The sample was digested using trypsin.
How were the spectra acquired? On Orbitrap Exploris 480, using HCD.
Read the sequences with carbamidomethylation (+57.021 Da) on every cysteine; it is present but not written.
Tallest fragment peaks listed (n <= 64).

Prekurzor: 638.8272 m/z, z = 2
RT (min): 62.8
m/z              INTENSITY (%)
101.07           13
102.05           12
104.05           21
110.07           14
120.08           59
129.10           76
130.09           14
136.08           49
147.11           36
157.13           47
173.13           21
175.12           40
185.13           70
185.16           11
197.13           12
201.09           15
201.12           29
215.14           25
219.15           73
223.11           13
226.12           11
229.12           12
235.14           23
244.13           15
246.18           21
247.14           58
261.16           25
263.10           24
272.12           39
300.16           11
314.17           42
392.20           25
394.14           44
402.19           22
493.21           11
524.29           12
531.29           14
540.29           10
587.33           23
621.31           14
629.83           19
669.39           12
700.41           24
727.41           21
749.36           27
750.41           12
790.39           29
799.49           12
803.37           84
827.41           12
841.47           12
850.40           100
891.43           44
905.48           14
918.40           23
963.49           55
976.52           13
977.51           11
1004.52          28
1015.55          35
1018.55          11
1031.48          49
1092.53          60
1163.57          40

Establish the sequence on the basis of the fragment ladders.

The precursor ion (m/z 638.8272, charge 2+) has a neutral mass of 1275.640 Da.

Series: y; read from: C-terminus; start: water plus a proton (19.018):
y1 175.12: +156.10 = R
y ion 531.29: +356.17 = an open gap
y ion 749.36: +218.07 = a gap that may be A + M(+15.99), or M + S (this step gives no order)
y ion 850.40: +101.04 = T
y ion 963.49: +113.09 = L/I
y ion 1092.53: +129.04 = E
y ion 1163.57: +71.04 = A
Whole peptide (MH+) minus the last y ion: 113.08 = L/I

b ions in order from the N-terminus, measured from a proton (1.007):
b2 185.13: +184.12 = a gap that may be A + L/I (this step gives no order)
b3 314.17: +129.04 = E

Result: LAELT<gap 218.07><gap 356.17>R, incomplete where a mass is shown. Read L as L or I.

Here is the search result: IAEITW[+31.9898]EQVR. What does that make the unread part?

Gap 218.07 -> W[+31.9898] (218.069)
Gap 356.17 -> EQV (356.170)
The whole peptide comes to 1275.646 Da, against 1275.640 measured.

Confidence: high, 90%
What each peak is: 101.07 -> imm. Q, 102.05 -> imm. E, 157.13 -> a2, 175.12 -> y1, 185.13 -> b2, 314.17 -> b3, 531.29 -> y4, 749.36 -> y5, 850.40 -> y6, 963.49 -> y7, 1092.53 -> y8, 1163.57 -> y9